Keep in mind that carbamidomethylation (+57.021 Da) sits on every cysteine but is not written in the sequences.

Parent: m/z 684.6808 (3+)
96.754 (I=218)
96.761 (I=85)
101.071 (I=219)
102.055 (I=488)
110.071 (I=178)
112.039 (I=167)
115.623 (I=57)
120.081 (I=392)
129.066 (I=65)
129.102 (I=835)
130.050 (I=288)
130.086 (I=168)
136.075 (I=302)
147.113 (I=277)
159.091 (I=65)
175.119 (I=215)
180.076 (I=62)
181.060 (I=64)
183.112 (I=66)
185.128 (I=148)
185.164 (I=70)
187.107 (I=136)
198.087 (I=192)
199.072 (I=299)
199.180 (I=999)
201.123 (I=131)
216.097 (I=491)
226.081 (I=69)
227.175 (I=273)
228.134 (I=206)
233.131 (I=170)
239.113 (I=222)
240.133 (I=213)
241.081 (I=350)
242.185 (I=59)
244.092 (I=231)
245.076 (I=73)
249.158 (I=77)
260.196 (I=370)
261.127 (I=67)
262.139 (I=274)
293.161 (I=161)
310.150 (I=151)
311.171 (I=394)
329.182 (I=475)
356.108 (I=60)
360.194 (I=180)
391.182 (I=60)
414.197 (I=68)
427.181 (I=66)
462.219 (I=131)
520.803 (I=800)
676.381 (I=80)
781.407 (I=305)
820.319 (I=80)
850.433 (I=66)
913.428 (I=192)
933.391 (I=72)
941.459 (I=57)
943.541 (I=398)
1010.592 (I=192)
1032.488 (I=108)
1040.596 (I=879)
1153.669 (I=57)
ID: ILNENEIDNHLTALAEKD
Posterior probability: 0.90
Mods: none; Elemental formula: C87H142N24O33; Mass error: +1.7 ppm; Bonds covered: 5 of 17; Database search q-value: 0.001; Neutral mass: 2051.021 Da
Marked peaks: 102.055 is Imm-E | 110.071 is Imm-H | 199.180 is a2 | 227.175 is b2 | 262.139 is y2 | 391.182 is y3 | 462.219 is y4 | 913.428 is y16(2+) | 941.459 is b8

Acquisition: Source species: Trichoplax sp. H2. Conditions of this sample: material: whole animals. The proteins were cleaved with trypsin. How were the spectra acquired? On Q Exactive, using HCD.